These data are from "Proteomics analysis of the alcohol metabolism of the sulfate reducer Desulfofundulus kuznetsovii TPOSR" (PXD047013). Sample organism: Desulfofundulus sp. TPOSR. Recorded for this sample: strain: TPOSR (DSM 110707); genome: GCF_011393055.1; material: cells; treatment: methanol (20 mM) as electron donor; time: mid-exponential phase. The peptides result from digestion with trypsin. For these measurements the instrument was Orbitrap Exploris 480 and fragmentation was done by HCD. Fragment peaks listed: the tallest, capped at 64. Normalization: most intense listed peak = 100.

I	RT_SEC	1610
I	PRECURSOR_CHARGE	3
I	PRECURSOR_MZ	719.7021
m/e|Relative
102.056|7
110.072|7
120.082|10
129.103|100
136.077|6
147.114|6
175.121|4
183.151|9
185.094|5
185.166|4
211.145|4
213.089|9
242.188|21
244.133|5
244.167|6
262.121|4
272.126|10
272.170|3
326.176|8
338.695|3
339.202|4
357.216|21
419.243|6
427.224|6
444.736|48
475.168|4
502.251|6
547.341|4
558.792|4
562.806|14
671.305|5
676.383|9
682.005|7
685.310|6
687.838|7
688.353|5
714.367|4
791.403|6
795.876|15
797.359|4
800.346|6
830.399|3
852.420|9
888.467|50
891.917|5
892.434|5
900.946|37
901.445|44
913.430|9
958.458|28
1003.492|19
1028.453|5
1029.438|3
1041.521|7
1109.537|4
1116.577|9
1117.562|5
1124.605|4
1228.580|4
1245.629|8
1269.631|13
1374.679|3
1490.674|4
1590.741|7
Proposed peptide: LKDPITDEELDPDEKLMR - 99%
Modifications: none
Matched intensity: 67%
Backbone bonds with an ion: 15 of 17
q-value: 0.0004
Interpreted peaks: 175.121 y1; 419.243 y3; 547.341 y4; 676.383 y5; 338.695 y5++; 791.403 y6; 888.467 y7; 444.736 y7++; 1003.492 y8; 502.251 y8++; 1116.577 y9; 558.792 y9++; 1245.629 y10; 1374.679 y11; 687.838 y11++; 1590.741 y13; 795.876 y13++; 852.420 y14++; 900.946 y15++; 958.458 y16++; 682.005 y17+++; 242.188 b2; 357.216 b3; 1041.521 b9; 1269.631 b11; 1228.580 y10-NH3; 892.434 y15-NH3++; 339.202 b3-H2O; 797.359 b14-NH3++; 183.151 internal PI-CO; 185.094 internal DP-CO; 211.145 internal PI; 213.089 internal DP; 326.176 internal DPI; 427.224 internal DPIT; 475.168 internal TDEE; 685.310 internal PITDEE; 102.056 imm. E; 901.445 y15++ iso1